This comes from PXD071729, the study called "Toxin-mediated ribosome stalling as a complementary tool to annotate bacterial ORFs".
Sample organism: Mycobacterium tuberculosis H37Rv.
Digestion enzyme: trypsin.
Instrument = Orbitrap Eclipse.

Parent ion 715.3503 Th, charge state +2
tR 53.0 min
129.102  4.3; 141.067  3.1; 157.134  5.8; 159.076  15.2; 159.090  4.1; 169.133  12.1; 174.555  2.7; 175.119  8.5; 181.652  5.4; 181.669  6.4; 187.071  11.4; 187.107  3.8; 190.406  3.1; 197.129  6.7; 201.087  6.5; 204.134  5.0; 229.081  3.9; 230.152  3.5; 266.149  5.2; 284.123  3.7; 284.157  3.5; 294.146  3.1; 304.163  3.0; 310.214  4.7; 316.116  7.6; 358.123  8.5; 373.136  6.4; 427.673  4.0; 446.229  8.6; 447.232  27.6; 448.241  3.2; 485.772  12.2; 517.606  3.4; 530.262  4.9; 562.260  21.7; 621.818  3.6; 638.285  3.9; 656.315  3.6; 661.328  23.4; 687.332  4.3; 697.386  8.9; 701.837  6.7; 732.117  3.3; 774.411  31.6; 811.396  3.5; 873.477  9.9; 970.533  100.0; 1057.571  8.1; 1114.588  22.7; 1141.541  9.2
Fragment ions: [(159.08, "a2"), (169.13, "internal-PV-28"), (175.12, "y1"), (187.07, "b2"), (197.13, "internal-PV"), (201.09, "internal-AE"), (310.21, "internal-PVL"), (316.12, "b3"), (373.14, "b4"), (447.23, "y4"), (485.77, "y9^2"), (562.26, "y5"), (638.29, "b7-18"), (661.33, "y6"), (774.41, "y7"), (873.48, "y8"), (970.53, "y9"), (1057.57, "y10"), (1114.59, "y11"), (1141.54, "b12")]
Putative peptide: DAEGSPVLVDTGNR
Conf.: almost certain, 99%
Next best: -
Formula: C58H96N18O24 | Monoisotopic mass: 1428.6845 Da | Mass error: +1.1 ppm | Cleavages seen: 11 of 13 | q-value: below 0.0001 | Organism: Mycobacterium tuberculosis | Measured neutral mass: 1428.686 Da | Residues whose order the peaks leave open: D1-A2, T11-G12